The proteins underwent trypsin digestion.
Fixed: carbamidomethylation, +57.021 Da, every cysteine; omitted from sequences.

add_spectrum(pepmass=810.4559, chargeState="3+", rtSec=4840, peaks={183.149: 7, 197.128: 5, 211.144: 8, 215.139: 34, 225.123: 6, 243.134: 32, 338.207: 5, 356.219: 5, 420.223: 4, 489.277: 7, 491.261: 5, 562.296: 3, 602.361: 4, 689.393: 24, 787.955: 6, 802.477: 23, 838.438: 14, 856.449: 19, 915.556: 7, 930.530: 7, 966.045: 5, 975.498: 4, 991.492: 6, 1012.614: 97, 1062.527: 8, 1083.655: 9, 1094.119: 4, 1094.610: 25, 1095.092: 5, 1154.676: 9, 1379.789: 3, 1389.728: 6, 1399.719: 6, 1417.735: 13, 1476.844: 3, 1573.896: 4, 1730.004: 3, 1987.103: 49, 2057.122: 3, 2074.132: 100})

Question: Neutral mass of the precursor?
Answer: Result 2428.346 Da; calc: (m/z − 1.00728) × 3.

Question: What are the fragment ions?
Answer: int PL-CO = 183.149, int PL = 211.144, a2 = 215.139, b2-H2O = 225.123, b2 = 243.134, b3-H2O = 338.207, b3 = 356.219, int PPPQ = 420.223, y4 = 489.277, int PPPQA = 491.261, int PPPQAA = 562.296, y5 = 602.361, y6 = 689.393, y7 = 802.477, b8-H2O = 838.438, b8 = 856.449, y8 = 915.556, y9 = 1012.614, y10 = 1083.655, y21^2 = 1094.119, y11 = 1154.676, y13 = 1379.789, b14-H2O = 1399.719, b14 = 1417.735, y14 = 1476.844, y15 = 1573.896, y16 = 1730.004, y19 = 1987.103, y20-NH3 = 2057.122, y20 = 2074.132

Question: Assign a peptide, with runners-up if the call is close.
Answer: {"ELLSGAERPPPQAAPLLSILNSR": "99%"}

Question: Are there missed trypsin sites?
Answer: No site was missed.

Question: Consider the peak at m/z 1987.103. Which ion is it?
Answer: The ion y19 accounts for m/z 1987.103: the last 19 residues (GAERPPPQAAPLLSILNSR), charge 1+.